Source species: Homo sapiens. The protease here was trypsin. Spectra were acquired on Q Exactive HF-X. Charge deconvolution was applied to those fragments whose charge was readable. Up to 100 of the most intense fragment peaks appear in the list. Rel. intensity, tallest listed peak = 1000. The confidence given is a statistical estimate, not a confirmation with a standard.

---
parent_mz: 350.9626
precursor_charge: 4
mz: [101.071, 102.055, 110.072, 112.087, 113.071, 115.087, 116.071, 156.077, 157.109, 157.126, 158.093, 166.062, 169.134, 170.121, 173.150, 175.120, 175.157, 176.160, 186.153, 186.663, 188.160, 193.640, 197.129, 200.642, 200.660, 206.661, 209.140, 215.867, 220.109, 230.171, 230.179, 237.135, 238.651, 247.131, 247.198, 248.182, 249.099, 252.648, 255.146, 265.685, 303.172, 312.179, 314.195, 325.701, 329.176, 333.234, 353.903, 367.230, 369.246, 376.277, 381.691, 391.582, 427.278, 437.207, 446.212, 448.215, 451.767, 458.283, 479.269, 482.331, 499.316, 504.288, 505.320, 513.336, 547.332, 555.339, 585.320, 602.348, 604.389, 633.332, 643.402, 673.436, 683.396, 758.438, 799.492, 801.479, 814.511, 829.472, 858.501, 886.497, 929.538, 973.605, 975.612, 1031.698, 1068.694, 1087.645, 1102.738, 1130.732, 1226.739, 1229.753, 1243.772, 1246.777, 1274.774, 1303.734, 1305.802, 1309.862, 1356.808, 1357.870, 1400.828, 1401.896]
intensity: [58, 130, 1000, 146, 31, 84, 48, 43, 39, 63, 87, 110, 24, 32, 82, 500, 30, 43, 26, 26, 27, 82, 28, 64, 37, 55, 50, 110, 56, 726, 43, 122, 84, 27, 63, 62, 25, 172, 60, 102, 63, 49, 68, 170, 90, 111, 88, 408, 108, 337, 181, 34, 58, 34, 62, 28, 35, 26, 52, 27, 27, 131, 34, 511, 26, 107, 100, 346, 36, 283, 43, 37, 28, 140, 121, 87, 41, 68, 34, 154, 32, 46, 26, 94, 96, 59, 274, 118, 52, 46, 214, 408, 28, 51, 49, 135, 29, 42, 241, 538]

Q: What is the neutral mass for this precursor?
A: A neutral mass of 1399.821 Da follows from (m/z − 1.00728) × 4.

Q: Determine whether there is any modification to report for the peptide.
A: Yes, the peptide has a TMT 6/10/11-plex tag on the N-terminus.

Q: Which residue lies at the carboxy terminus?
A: Arginine, i.e. R.

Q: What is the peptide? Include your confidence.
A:
- (tmt)-RTDVGAGALRR [99%]

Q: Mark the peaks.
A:
mz,ion
230.17,whole tag
175.12,y(1)
602.35,b(3)
1400.83,precursor
886.50,b(7)
112.09,imm(R-NH3)
758.44,b(5)
799.49,y(8)
555.34,y(5)-NH3
585.32,b(3)-NH3
158.09,y(1)-NH3
801.48,a(6)
193.64,b(1)++
314.20,y(2)-NH3
829.47,b(6)
427.28,y(3)-NH3
479.27,b(8)++
643.40,y(6)
157.11,y(1)-H2O
858.50,a(7)

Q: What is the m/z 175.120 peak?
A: m/z 175.120: y(1), the last residue (R), charge 1+.

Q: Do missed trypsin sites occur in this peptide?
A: Yes; the enzyme missed 2, after R1 and R10.